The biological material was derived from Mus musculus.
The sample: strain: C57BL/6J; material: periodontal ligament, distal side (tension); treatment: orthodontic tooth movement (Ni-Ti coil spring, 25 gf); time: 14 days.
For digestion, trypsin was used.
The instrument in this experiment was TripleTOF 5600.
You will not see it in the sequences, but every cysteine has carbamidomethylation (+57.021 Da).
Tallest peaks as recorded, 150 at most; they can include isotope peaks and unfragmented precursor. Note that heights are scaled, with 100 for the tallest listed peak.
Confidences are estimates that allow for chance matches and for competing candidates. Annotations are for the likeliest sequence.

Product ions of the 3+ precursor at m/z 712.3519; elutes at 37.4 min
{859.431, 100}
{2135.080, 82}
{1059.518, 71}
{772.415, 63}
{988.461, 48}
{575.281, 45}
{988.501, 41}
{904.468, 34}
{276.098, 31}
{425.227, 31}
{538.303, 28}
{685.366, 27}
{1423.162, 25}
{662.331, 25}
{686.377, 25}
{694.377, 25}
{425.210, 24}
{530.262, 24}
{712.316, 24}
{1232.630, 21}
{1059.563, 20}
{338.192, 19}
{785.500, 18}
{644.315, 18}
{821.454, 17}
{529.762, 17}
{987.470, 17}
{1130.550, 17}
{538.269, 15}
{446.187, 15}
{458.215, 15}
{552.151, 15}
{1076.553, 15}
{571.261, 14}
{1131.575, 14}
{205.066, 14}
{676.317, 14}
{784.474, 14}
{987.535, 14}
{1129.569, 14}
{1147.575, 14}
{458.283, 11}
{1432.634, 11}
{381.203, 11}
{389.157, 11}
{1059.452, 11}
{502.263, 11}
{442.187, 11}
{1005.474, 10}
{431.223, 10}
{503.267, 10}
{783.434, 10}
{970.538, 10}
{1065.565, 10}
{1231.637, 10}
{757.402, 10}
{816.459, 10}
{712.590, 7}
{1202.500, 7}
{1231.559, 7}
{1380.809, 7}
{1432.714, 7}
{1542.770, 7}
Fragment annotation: 425.210 y3 +SYR; 538.303 y4 +L; 685.366 y5 +F; 859.431 y7 +SS; 988.461 y8 +E; 1059.518 y9 +A; 530.262 y9²⁺; 1130.550 y10 +A; 205.066 b2 +M(ox)G; 276.098 b3 +A; 575.281 b6 +SLV; 662.331 b7 +S; 1005.474 b10 +IET; 1147.575 b12 +AA; 1542.770 y14-H2O; 458.215 b5-H2O; 644.315 b7-H2O; 757.402 b8-H2O; 987.470 b10-H2O; 1129.569 b12-H2O; 1432.634 b15-H2O
Peptide candidates:
- M(ox)GASLVSIETAAESSFLSYR, 0.99
Mods: oxidation on M1; Monoisotopic mass: 2134.0252 Da; Precursor error: +4.0 ppm; Matched intensity: 43%; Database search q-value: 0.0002; From protein: Macrophage mannose receptor 1 (Mrc1, Q61830); Protein's organism: Mus musculus